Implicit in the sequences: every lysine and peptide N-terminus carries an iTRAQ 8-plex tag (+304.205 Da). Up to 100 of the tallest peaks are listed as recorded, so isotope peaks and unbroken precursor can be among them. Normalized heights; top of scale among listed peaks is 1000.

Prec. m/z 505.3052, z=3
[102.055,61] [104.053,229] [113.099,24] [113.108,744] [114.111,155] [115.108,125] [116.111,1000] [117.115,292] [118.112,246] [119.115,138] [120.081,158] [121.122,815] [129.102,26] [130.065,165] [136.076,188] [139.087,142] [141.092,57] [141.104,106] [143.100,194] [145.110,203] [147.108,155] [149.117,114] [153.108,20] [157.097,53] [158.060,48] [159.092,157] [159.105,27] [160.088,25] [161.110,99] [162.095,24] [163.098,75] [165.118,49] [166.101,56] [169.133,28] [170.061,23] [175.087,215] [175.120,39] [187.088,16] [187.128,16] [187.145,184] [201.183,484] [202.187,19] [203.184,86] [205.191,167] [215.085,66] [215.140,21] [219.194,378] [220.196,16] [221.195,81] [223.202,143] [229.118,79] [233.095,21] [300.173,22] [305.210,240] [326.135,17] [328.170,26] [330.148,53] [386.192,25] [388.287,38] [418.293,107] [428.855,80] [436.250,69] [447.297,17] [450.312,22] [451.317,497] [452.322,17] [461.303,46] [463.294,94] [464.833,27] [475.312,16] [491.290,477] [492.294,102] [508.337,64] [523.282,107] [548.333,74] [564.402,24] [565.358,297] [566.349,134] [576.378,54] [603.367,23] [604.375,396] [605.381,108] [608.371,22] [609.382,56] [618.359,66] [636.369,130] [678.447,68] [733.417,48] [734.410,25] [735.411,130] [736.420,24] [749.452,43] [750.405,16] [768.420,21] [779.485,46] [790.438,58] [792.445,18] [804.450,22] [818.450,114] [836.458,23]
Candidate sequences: {"WLMTLNK": "99%"}
Modified residues: only the fixed ones; Formula: C56[13C]14H116N16[15N]2O16S; Calculated monoisotopic mass: 1512.8948 Da; Error: -0.7 ppm; Bond coverage: 6 of 6; Protein match: Eukaryotic translation initiation factor 4E family member 1c (A0A3Q1FKS6); Organism: Acanthochromis polyacanthus
Peak assignments: 104.053 -> M immonium | 113.108 -> reporter ion | 114.111 -> reporter ion | 115.108 -> reporter ion | 116.111 -> reporter ion | 117.115 -> reporter ion | 118.112 -> reporter ion | 119.115 -> reporter ion | 121.122 -> reporter ion | 159.092 -> W immonium | 305.210 -> intact tag | 451.317 -> y1 | 452.322 -> y1 M+1 | 463.294 -> a1 | 491.290 -> b1 | 492.294 -> b1 M+1 | 548.333 -> y2-NH3 | 565.358 -> y2 | 576.378 -> a2 | 604.375 -> b2 | 605.381 -> b2 M+1 | 678.447 -> y3 | 735.411 -> b3 | 736.420 -> b3 M+1 | 779.485 -> y4 | 818.450 -> b4-H2O | 836.458 -> b4

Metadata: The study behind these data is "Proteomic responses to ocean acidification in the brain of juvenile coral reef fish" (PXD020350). Taxonomy: Acanthochromis polyacanthus. Sample details: material: whole brain; time: juvenile, 5 weeks old; extract: protein, tryptic peptides, SCX fractionated; mixed channels: control and elevated CO2 (short-term, long-term, inter-generational) for sensitive and tolerant parental phenotypes. Cleavage enzyme: trypsin. What were the spectra measured on? Q Exactive HF.